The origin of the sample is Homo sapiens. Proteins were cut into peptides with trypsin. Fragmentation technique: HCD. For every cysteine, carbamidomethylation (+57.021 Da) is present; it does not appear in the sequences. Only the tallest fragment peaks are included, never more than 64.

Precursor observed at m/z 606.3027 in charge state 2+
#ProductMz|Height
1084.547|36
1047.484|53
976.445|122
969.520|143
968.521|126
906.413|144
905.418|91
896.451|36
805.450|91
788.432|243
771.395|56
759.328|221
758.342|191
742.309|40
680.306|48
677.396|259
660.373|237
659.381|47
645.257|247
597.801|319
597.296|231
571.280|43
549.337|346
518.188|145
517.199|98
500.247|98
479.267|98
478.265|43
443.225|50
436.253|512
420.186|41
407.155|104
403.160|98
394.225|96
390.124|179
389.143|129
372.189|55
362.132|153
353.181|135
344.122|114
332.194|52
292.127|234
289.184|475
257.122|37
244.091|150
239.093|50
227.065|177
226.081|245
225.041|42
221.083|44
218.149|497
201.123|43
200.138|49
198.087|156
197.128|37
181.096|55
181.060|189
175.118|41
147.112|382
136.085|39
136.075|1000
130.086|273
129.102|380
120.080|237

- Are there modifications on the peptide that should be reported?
  The answer is no.

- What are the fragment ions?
  120.080	Imm-F
129.102	y1-H2O
130.086	y1-NH3
136.075	Imm-Y
147.112	y1
200.138	y2-H2O
201.123	y2-NH3
218.149	y2
226.081	b2-H2O
227.065	b2-NH3
244.091	b2
257.122	internal QQ
289.184	y3
292.127	internal YQ
332.194	internal LFA
389.143	b3-H2O
390.124	b3-NH3
407.155	b3
420.186	internal YQQ
436.253	y4
517.199	b4-H2O
518.188	b4-NH3
549.337	y5
597.296	prec-H2O++
597.801	prec-H2O++ 13C
645.257	b5-H2O
660.373	y6-NH3
677.396	y6
758.342	b6-H2O
759.328	b6-NH3
788.432	y7-NH3
805.450	y7
905.418	b7-H2O
968.521	y8
969.520	y8 13C
976.445	b8-H2O
1047.484	b9-H2O

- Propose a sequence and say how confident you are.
  QDYQQLFAAK
Assignment confidence: very strong

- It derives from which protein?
  LIM homeobox transcription factor 1-beta (LMX1B, O60663), residues 105 to 114.